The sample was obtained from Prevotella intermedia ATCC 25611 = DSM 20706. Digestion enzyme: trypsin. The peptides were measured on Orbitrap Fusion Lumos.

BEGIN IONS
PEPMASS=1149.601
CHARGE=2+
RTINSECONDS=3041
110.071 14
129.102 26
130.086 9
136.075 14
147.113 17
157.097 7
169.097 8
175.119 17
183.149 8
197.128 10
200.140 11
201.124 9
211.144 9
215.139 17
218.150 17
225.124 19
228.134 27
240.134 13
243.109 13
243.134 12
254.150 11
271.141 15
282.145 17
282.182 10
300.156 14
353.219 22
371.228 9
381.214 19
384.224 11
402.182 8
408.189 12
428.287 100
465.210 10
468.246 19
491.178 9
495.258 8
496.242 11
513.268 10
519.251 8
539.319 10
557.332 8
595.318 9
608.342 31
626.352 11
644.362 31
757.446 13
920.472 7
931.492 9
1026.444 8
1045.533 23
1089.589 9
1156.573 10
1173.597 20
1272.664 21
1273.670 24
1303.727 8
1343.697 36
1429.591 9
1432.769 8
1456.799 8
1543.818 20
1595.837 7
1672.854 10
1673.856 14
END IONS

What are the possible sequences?
EIGVNLESLAVQNC(+71.04)ISEPLAK - 0.90

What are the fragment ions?
147.113 -> y1+, 218.150 -> y2+, 428.287 -> y4+, 557.332 -> y5+, 644.362 -> y6+, 757.446 -> y7+, 931.492 -> y8+, 1045.533 -> y9+, 1173.597 -> y10+, 1272.664 -> y11+, 1343.697 -> y12+, 1456.799 -> y13+, 1543.818 -> y14+, 1672.854 -> y15+, 243.134 -> b2+, 300.156 -> b3+, 513.268 -> b5+, 626.352 -> b6+, 129.102 -> y1-H2O+, 130.086 -> y1-NH3+, 200.140 -> y2-H2O+, 201.124 -> y2-NH3+, 539.319 -> y5-H2O+, 1156.573 -> y10-NH3+, 225.124 -> b2-H2O+, 282.145 -> b3-H2O+, 381.214 -> b4-H2O+, 495.258 -> b5-H2O+, 496.242 -> b5-NH3+, 608.342 -> b6-H2O+, 215.139 -> a2+, 157.097 -> GV internal, 183.149 -> PL-CO internal, 211.144 -> PL internal, 228.134 -> NL internal, 243.109 -> QN internal, 271.141 -> GVN internal, 282.182 -> PLA internal, 371.228 -> SLAV internal, 384.224 -> IGVN internal, 402.182 -> NC(+71.04)I internal, 1273.670 -> y11+ isotope, 1673.856 -> y15+ isotope

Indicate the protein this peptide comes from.
Hemin-binding protein (CUC04_06160, A0A2G9IGV6), residues 552 to 572; the same sequence is also encoded elsewhere (other genes: 3).

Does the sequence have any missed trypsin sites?
Zero.